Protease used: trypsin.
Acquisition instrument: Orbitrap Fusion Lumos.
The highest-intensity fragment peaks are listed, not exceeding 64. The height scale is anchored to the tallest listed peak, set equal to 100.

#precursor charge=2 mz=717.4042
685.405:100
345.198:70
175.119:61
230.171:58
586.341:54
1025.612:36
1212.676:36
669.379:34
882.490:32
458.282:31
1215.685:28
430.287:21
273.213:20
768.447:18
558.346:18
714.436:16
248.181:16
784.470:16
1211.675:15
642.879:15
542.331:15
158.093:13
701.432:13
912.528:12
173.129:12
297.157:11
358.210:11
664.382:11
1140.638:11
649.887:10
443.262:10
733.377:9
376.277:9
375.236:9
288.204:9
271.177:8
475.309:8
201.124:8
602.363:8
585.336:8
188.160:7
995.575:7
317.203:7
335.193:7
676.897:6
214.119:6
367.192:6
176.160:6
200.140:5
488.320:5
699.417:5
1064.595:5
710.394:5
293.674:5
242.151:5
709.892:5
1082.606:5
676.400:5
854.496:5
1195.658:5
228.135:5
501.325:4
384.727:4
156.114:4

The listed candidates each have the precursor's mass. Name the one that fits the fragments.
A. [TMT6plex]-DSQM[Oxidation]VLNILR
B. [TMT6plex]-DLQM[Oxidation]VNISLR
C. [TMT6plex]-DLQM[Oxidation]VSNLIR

Option B: [TMT6plex]-DLQM[Oxidation]VNISLR. b and y ions matched in the spectrum: 3 for A, 10 for B and 8 for C.

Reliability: 0.99
Fragment assignments:
ion	m/z
prec-CH4SO++	685.405
b1	345.198
y1	175.119
tag ion	230.171
b3	586.341
y9-CH4SO	1025.612
b4-CH4SO	669.379
b6-CH4SO	882.490
b2	458.282
a2	430.287
b5-CH4SO	768.447
a3	558.346
y7-CH4SO	784.470
y1-NH3	158.093
y6	701.432
y8-CH4SO	912.528
y3-NH3	358.210
b4	733.377
y3	375.236
y2	288.204
y2-NH3	271.177
y5	602.363
y5-NH3	585.336
b7-CH4SO	995.575
a1	317.203
y4	488.320
b8-CH4SO	1082.606